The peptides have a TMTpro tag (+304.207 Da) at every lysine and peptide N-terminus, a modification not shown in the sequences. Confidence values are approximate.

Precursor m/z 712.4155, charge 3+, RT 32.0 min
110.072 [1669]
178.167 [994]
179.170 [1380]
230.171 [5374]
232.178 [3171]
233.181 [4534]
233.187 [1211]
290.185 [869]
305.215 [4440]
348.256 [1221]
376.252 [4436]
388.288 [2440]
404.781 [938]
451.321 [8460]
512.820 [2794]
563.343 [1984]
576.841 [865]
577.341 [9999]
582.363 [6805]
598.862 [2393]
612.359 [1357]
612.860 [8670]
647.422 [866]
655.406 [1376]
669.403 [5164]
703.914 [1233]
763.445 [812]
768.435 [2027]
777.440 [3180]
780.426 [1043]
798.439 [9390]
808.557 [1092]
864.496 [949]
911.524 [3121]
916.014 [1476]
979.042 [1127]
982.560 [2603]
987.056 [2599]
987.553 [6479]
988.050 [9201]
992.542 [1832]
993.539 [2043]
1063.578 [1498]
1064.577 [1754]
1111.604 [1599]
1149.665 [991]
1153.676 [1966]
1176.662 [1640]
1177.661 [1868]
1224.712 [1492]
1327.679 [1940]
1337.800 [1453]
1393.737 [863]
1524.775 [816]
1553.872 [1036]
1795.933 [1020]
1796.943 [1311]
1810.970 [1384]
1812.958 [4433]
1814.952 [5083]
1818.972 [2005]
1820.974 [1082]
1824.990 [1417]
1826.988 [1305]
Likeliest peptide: AKSEEALSEMK
ID confidence: near certain
PTMs: only the fixed ones
Elemental formula: C74[13C]21H162N16[15N]6O29S
Monoisotopic mass: 2134.2125 Da
Error: +5.7 ppm
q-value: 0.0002
Taxon: Mus musculus
Order not shown by the fragments: S3-E4, S8-E9
Assigned peaks: 577.341 is b5²⁺, 798.439 is y4, 612.860 is b6²⁺, 451.321 is y1, 582.363 is y2, 669.403 is b7²⁺, 305.215 is tag ion, 376.252 is b1, 777.440 is b9²⁺, 911.524 is y5, 512.820 is b4²⁺, 982.560 is y6, 768.435 is b9-H2O²⁺, 1153.676 is b5, 1327.679 is y9, 1111.604 is y7, 1224.712 is b6, 1337.800 is b7, 703.914 is b8-H2O²⁺, 348.256 is a1, 808.557 is b2, 780.426 is y4-H2O, 1553.872 is b9, 404.781 is b2²⁺

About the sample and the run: The sample comes from Mus musculus. Experimental condition: run type: fraction series; material: liver; fraction: 40. Proteolysis was carried out with trypsin. Acquired on Orbitrap Exploris 480 with HCD.